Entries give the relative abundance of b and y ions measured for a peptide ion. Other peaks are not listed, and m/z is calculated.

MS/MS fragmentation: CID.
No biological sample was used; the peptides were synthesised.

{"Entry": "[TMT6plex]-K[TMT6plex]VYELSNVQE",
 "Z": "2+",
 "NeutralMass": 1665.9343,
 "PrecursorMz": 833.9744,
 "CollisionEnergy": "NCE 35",
 "mz_values": [276.119,375.187,489.230,546.347,576.262,587.428,589.863,646.884,686.497,689.346,696.419,760.448,818.389,849.560,978.602,981.452,1080.521,1091.687,1178.719,1292.761,1391.830],
 "intensity_values": [2,2,4,14,2,10,32,61,13,4,67,100,3,5,10,1,1,13,8,9,17],
 "annotation": ["y2","y3","y4","b5++","y5","b1","b6++","b7++","b2","y6","b8++","b9++","y7","b3","b4","y8","y9","b5","b6","b7","b8"]}

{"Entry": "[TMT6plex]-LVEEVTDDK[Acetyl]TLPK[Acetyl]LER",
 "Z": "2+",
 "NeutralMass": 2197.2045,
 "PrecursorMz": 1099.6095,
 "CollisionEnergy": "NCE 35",
 "mz_values": [343.254,417.246,442.323,571.365,587.351,684.404,700.408,701.369,797.488,799.476,898.536,900.524,1015.551,1068.641,1130.578,1183.668,1298.695,1300.683,1399.743,1401.731,1498.811,1514.815,1627.854,1756.896,1781.973,1855.965,1895.057],
 "intensity_values": [11,2,16,27,2,76,50,9,19,38,20,14,66,100,66,74,21,18,51,20,29,28,20,18,2,19,1],
 "annotation": ["b1","y3","b2","b3","y4","y5","b4","b10++","y6","b5","y7","b6","b7","y8","b8","y9","y10","b9","y11","b10","y12","b11","y13","y14","b13","y15","b14"]}

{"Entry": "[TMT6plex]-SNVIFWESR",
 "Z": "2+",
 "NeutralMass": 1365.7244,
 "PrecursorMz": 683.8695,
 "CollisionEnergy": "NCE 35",
 "mz_values": [262.151,289.140,317.202,391.194,431.245,530.314,577.273,643.398,724.341,790.466,837.425,936.494,976.545,1050.537,1105.588,1192.620],
 "intensity_values": [65,4,6,3,19,41,10,64,23,65,29,12,27,18,100,13],
 "annotation": ["y2","y4++","b1","y3","b2","b3","y4","b4","y5","b5","y6","y7","b6","y8","b7","b8"]}